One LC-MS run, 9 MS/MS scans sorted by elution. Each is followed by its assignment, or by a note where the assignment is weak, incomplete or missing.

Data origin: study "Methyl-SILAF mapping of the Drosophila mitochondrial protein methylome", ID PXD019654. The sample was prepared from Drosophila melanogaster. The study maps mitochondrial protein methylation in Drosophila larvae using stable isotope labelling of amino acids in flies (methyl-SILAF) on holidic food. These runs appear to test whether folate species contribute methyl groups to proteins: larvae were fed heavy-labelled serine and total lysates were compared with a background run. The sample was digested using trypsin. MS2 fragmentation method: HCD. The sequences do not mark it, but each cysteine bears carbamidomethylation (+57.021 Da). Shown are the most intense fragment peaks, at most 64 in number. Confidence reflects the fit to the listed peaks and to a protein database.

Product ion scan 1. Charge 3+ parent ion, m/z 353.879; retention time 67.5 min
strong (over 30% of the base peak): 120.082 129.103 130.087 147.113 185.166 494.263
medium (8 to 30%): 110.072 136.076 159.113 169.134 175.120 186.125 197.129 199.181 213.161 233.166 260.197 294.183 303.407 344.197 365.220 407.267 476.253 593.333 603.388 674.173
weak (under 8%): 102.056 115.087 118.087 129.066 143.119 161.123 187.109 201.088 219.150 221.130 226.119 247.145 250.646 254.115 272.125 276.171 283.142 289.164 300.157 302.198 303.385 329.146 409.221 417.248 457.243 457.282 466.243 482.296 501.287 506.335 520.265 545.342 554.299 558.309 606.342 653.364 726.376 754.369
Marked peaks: imm. F 120.082 | a1 129.103 | y1-NH3 130.087 | y1 147.113 | int PV-CO 169.134 | int GK 186.125 | int PV 197.129 | int VF-CO 219.150 | int VF 247.145 | b2-H2O 254.115 | y2 260.197 | b2 272.125 | y5 2+ 302.198 | b3 329.146 | int PVF 344.197 | y3 407.267 | b4 457.243 | int PVFL 457.282 | y4 506.335 | b5 554.299 | y5 603.388 | b6 653.364
Ranking:
1. (fo)-KDGKPVFLK	uncertain, 50%
2. K(fo)DGKPVFLK	outside chance, 15%
Localization is not certain.
Observed mass: 1058.615 Da

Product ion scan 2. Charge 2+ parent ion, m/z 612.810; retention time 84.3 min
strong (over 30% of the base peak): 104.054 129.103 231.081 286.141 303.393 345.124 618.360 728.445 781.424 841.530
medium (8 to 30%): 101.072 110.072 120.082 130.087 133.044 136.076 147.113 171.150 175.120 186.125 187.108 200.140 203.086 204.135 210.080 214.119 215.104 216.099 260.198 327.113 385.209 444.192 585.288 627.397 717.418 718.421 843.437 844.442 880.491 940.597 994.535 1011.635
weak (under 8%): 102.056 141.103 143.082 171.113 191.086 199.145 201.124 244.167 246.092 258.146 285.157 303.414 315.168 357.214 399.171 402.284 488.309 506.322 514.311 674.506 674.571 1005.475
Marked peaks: imm. E 102.056 | imm. M 104.054 | imm. Y 136.076 | y1 175.120 | a2 203.086 | b2 231.081 | b3-H2O 327.113 | b3 345.124 | int EVK 357.214 | y3 402.284 | b4 444.192 | y5 618.360 | y6 781.424 | y7 880.491 | y8 994.535
Ranking:
1. (fo)-AMNVYSEVKR	favoured, 80%
Observed mass: 1223.605 Da

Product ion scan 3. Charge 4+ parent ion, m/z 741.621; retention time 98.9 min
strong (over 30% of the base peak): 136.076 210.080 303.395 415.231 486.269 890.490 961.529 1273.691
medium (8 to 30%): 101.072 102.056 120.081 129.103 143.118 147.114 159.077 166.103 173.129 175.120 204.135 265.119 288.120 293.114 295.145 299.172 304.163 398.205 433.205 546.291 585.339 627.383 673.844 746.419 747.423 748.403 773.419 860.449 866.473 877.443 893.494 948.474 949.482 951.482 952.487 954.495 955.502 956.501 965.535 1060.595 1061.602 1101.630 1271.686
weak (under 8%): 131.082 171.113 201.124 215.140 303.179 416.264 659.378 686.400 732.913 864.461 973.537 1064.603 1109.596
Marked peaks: imm. Q 101.072 | imm. E 102.056 | y1-H2O 129.103 | imm. Y 136.076 | a2 143.118 | y1 147.114 | b2 171.113 | y2 204.135 | b3 299.172 | y4-NH3 398.205 | y4 415.231 | y5 486.269 | y6 585.339 | y7 748.403 | y8 877.443
Ranking:
1. AVQTGALKEHDNWVVSGEYEYVAPNGK as its M+2 isotope	probable, 85%
Chemical formula: C132H197N35O43 | Share of listed intensity explained: 27% | Protein: Larval cuticle protein 9 (Lcp9, P82384) | Position in protein: 46-72 | Observed mass: 2962.455 Da (M+2 peak)

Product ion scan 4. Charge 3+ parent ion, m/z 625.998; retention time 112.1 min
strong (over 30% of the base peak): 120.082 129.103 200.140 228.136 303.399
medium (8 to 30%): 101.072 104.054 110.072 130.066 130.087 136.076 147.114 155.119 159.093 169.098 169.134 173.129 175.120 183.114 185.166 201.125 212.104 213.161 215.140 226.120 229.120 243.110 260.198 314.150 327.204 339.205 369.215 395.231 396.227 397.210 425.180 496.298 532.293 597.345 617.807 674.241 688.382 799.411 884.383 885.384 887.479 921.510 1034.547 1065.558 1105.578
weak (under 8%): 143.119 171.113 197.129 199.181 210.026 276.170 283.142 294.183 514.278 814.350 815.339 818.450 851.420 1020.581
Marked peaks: imm. Q 101.072 | imm. H 110.072 | imm. F 120.082 | y1-H2O 129.103 | y1-NH3 130.087 | y1 147.114 | a2 200.140 | b2 228.136 | int AGN 243.110 | y2-H2O 276.170 | y2 294.183 | int AGNA 314.150 | b3 327.204 | y3 395.231 | y4-H2O 514.278 | y4 532.293 | y6 688.382 | y7-NH3 799.411 | y8 887.479 | y9 1034.547 | y10 1105.578
Ranking:
1. NLVEAGNAAFAQGVHTFK as its M+2 isotope	secure, 98%
Chemical formula: C84H128N24O25 | Share of listed intensity explained: 45% | Protein: RH39096p (CtsK2, A1ZAU4) | Position in protein: 141-158 | Observed mass: 1874.972 Da (M+2 peak)

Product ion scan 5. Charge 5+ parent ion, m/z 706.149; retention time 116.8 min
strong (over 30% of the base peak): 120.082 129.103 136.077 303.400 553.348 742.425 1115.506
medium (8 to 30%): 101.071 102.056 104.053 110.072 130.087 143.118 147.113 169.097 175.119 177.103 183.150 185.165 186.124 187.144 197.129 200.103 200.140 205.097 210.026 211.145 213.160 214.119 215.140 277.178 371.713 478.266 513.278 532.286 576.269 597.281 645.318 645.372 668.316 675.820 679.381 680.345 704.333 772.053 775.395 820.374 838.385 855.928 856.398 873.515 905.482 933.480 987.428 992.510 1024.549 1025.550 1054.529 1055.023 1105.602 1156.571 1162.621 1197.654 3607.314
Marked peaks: imm. Q 101.071 | imm. M 104.053 | imm. H 110.072 | imm. F 120.082 | imm. Y 136.077 | y1 175.119 | int GF-CO 177.103 | int PI-CO 183.150 | int NV-CO 186.124 | int GF 205.097 | int PI 211.145 | int NV 214.119 | y7 2+ 371.713 | y5 532.286 | b5 597.281 | y6 645.372 | b6 668.316 | y7 742.425 | b8-H2O 838.385 | b8 856.398 | y8 905.482 | y17 2+ 933.480 | b9 987.428 | y9 992.510 | y20 2+ 1054.529 | y20 2+ iso1 1055.023 | y10 1105.602 | b11 1115.506 | y22 2+ 1156.571 | y11 1162.621
Ranking:
1. SQMHLASTMAGVGFGNAGVHLCHGLSYPISGNVR as its M+1 isotope	probable, 90%
Chemical formula: C151H237N47O45S3 | Share of listed intensity explained: 55% | Observed mass: 3525.709 Da (M+1 peak)

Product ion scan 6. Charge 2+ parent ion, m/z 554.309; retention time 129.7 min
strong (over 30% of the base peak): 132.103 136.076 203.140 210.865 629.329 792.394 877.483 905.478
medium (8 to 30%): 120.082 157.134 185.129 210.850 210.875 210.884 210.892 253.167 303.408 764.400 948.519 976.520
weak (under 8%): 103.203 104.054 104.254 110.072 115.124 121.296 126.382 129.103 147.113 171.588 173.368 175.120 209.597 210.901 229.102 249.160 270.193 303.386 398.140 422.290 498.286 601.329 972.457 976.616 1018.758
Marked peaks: imm. M 104.054 | y1 132.103 | imm. Y 136.076 | y2-H2O 185.129 | y2 203.140 | int PM 229.102 | b2-NH3 253.167 | b2 270.193 | b4 498.286 | b5 629.329 | a6 764.400 | b6 792.394 | a7 877.483 | b7 905.478 | a8 948.519 | b8 976.520
Ranking:
1. IRPMMYIAL	secure, 99%
Chemical formula: C51H86N12O11S2 | Share of listed intensity explained: 67% | Protein: Dihydrolipoyllysine-residue succinyltransferase component of 2-oxoglutarate dehydrogenase complex, mitochondrial (Dlst, Q9VGQ1) | Position in protein: 427-435 | Observed mass: 1106.603 Da

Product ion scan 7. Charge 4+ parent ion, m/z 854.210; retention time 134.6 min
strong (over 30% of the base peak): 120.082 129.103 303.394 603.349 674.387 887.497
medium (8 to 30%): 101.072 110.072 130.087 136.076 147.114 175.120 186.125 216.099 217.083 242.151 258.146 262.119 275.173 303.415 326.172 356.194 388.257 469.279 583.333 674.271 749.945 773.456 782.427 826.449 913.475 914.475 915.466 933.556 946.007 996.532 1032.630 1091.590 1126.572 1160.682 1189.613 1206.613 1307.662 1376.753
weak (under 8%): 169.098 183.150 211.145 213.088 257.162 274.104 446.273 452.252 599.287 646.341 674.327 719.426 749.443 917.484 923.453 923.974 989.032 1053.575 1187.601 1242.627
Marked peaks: a2 101.072 | imm. H 110.072 | imm. F 120.082 | y1-H2O 129.103 | y1-NH3 130.087 | y1 147.114 | int KG 186.125 | int QS 216.099 | int SE 217.083 | b3 242.151 | y2-H2O 257.162 | y2-NH3 258.146 | int FN 262.119 | int TDG 274.104 | y2 275.173 | b4 356.194 | y3 388.257 | b5-NH3 452.252 | b5 469.279 | y5 603.349 | y6 674.387 | b7 719.426 | y7 773.456 | y8 887.497 | b27 3+ 913.475 | b9 933.556 | b19 2+ 946.007 | b20 2+ 996.532 | b10 1032.630 | y10 1091.590 | y22 2+ 1126.572 | b11 1160.682 | b24 2+ 1189.613 | y11 1206.613 | y12 1307.662 | b13 1376.753
Ranking:
1. AGINILHTLVQSESKGGANTLTDGFNVASQLQK as its M+2 isotope	secure, 99%
Chemical formula: C147H243N43O50 | Share of listed intensity explained: 65% | Observed mass: 3412.811 Da (M+2 peak)

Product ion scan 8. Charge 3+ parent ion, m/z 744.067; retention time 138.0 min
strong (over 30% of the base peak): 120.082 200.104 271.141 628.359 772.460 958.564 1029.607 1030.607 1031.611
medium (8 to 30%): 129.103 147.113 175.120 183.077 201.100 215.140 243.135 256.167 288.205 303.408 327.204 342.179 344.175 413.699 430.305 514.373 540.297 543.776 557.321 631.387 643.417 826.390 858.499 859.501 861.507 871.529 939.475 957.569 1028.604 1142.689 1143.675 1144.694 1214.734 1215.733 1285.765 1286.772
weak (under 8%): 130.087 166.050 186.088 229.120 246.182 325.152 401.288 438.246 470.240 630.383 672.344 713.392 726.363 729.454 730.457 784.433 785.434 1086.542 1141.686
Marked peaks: imm. F 120.082 | y1 175.120 | y2 288.205 | y3 401.288 | b7 2+ 413.699 | b4 438.246 | b8 2+ 470.240 | y4 514.373 | b9 2+ 543.776 | y5 643.417 | y6 772.460 | b7 826.390 | y7 871.529 | b8 939.475 | y8 958.564 | b9 1086.542
Ranking:
1. KTAHCIDLFGQSVEELLLR as its M+1 isotope	secure, 99%
Chemical formula: C98H161N27O30S | Share of listed intensity explained: 28% | Observed mass: 2229.179 Da (M+1 peak)

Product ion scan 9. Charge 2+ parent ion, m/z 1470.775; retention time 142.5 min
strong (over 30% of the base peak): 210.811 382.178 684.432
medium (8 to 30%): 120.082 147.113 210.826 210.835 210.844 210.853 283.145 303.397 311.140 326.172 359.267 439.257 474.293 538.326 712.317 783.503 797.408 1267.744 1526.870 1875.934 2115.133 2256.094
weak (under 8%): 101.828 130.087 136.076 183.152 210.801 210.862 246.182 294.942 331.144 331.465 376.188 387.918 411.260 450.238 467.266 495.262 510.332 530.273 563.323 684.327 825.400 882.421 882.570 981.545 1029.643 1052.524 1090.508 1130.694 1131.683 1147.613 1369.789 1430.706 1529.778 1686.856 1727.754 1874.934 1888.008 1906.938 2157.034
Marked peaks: imm. F 120.082 | y1-NH3 130.087 | imm. Y 136.076 | y1 147.113 | y2 246.182 | a2 283.145 | b2 311.140 | int PLD 326.172 | int LCG 331.144 | y3 359.267 | b3 382.178 | int PLDL 439.257 | a4 467.266 | y4 474.293 | b4 495.262 | int PLDLV 538.326 | y6 684.432 | b6 712.317 | y7 783.503 | a7 797.408 | b7 825.400 | b8 882.421 | y8 882.570 | y9 1029.643 | b10 1052.524 | y10 1130.694 | y11 1267.744 | y14 1526.870
Ranking:
1. YFALCGIGGILSCGTTHTFVVPLDLVK as its M+2 isotope	secure, 99%
Chemical formula: C135H212N32O37S2 | Share of listed intensity explained: 53% | Protein: Phosphate carrier protein, mitochondrial (Mpcp2, Q9XZE4) | Position in protein: 61-87 | Observed mass: 2939.535 Da (M+2 peak)